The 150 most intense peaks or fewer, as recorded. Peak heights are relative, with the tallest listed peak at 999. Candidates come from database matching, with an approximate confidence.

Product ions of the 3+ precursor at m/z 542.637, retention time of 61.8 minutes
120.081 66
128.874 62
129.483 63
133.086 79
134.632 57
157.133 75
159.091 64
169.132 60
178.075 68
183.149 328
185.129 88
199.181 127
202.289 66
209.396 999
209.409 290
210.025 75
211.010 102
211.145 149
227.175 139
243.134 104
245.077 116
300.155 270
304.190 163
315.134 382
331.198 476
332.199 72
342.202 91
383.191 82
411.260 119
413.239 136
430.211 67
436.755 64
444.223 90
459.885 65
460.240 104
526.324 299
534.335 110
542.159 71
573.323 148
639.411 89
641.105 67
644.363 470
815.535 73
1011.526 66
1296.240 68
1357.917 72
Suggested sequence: ILADLLEDVAIEPSK, 99%
Mods: none | Molecular formula: C73H124N16O25 | Explained intensity: 35% | Species: Synechocystis sp. | Stretches of unproven order: A3-D4, E7-V9, P13-K15
Peak assignments: 199.18 = a2, 227.18 = b2, 300.16 = int(LAD), 331.20 = y3, 332.20 = y3+i, 342.20 = int(DLL), 413.24 = b4, 460.24 = y4, 526.32 = b5, 573.32 = y5, 639.41 = b6, 644.36 = y6

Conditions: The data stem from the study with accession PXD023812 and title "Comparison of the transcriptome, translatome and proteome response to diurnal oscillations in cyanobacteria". The sample was obtained from Synechocystis sp. PCC 6803 substr. GT-I. The proteins were cleaved with trypsin. Spectra were recorded on Q Exactive HF using HCD fragmentation.